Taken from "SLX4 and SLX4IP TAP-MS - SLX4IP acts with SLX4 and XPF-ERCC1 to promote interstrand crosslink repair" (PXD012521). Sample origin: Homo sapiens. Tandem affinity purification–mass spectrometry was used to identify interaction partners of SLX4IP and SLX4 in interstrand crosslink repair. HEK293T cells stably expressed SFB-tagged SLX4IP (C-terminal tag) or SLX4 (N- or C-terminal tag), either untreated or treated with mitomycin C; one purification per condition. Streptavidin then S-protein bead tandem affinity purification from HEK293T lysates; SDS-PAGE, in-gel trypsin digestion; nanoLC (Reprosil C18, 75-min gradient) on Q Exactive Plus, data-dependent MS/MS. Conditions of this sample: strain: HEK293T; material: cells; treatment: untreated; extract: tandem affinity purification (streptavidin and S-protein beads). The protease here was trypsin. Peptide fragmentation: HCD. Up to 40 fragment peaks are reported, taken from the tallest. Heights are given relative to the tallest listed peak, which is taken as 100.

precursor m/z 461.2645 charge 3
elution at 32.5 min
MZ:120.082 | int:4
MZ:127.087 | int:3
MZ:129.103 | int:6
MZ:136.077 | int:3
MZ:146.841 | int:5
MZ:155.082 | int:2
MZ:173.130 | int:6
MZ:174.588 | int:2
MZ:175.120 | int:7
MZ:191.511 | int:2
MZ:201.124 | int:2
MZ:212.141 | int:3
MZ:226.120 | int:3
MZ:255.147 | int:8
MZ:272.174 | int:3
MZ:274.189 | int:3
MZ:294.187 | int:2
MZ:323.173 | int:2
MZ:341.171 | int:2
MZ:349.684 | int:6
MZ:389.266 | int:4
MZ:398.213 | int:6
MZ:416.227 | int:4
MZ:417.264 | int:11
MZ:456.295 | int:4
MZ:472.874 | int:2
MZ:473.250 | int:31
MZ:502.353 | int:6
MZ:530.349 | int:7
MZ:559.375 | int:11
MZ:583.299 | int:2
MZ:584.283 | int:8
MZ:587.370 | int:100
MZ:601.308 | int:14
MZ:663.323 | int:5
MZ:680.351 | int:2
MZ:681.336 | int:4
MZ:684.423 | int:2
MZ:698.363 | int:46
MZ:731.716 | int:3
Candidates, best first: {"RFLLGPPQGGSPR": "confident, 99%"}
Mods: none; Elemental formula: C62H100N20O16; Calculated monoisotopic mass: 1380.7626 Da; Precursor error: +6.5 ppm; Matched intensity: 87%; Protein match: Structure-specific endonuclease subunit SLX4 (SLX4, Q8IY92); Organism: Homo sapiens; Measured neutral mass: 1380.772 Da
Assignments:
* 587.370 = b(5)
* 698.363 = y(7)
* 473.250 = y(5)
* 601.308 = y(6)
* 559.375 = a(5)
* 417.264 = b(3)
* 255.147 = y(2)-17
* 584.283 = y(6)-17
* 530.349 = b(4)
* 175.120 = y(1)
* 398.213 = y(8)^2
* 349.684 = y(7)^2
* 502.353 = a(4)
* 416.227 = y(4)
* 120.082 = imm. F
* 389.266 = a(3)
* 681.336 = y(7)-17
* 226.120 = int. PQ
* 272.174 = y(2)
* 127.087 = int. GP-28
* 155.082 = int. GP
* 341.171 = y(7)-17^2
* 680.351 = y(7)-18
* 583.299 = y(6)-18
* 684.423 = b(6)
* 323.173 = int. PPQ
* 294.187 = b(5)^2